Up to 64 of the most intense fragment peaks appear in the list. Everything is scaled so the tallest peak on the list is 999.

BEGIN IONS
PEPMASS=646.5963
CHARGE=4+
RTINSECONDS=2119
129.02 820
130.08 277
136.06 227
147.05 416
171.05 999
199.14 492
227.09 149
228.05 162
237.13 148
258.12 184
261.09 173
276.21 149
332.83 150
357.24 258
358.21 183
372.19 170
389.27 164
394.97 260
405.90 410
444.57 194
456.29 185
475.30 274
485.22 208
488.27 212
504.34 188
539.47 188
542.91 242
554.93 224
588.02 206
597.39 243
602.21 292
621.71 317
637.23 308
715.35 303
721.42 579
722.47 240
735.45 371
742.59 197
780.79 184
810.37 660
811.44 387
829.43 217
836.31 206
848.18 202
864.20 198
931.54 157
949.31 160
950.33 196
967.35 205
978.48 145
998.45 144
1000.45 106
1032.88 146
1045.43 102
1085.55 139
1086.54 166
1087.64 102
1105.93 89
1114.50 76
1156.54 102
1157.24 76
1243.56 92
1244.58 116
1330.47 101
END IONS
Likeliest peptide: VVASVHASISGSSASSASSTPEVKPLK
Match probability: 99%
Alternative assignments: none
Modified residues: none
Formula: C110H187N31O40
Error: +0.4 ppm
Cleavages seen: 11 of 26
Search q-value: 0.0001
Identified fragments:
129.02 → y1-18
147.05 → y1
171.05 → a2
199.14 → b2
332.83 → b7^2+
405.90 → y7^2+
456.29 → b5
485.22 → y4
810.37 → y7
811.44 → y7 13C
998.45 → y9
1000.45 → b22^2+
1085.55 → y10
1156.54 → y11
1243.56 → y12

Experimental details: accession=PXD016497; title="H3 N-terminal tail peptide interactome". The material is from Xenopus laevis. The sample: material: egg extract; extract: biotinylated H3.3 N-terminal tail peptide pull-down, streptavidin beads. Proteolysis was carried out with trypsin. Instrument = Orbitrap Fusion; fragmentation = HCD. The fragment scans are low resolution (about ±0.5 m/z).